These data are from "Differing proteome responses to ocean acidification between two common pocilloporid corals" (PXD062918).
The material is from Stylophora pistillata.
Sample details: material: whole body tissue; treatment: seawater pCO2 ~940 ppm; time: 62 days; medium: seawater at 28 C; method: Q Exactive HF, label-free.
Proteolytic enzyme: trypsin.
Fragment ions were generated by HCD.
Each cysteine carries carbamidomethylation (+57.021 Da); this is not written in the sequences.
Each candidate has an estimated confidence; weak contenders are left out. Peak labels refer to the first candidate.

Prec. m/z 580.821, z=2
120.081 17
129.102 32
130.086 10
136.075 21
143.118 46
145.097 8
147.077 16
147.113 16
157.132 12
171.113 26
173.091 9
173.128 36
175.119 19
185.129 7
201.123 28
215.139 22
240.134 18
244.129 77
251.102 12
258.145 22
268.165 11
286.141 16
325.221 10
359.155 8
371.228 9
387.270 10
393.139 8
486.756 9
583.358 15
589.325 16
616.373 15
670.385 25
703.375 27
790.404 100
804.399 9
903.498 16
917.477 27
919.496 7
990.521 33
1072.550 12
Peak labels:
175.119 y1
387.270 y3
589.325 y5
703.375 y6
790.404 y7
990.521 y9
171.113 b2
258.145 b3
371.228 b4
486.756 y9-H2O(2+)
240.134 b3-H2O
143.118 a2
173.128 internal LS-CO
201.123 internal LS
Ranked matches:
* GLSLSNSDVIR | 90%
Modified residues: none | Backbone bonds with an ion: 7 of 10 | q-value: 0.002 | Protein match: Ubiquitin carboxyl-terminal hydrolase (Uchl5, A0A2B4SDJ1) | Location: 127-137 | Organism: Stylophora pistillata | Stretches of unproven order: G1-L2, S7-D8, V9-I10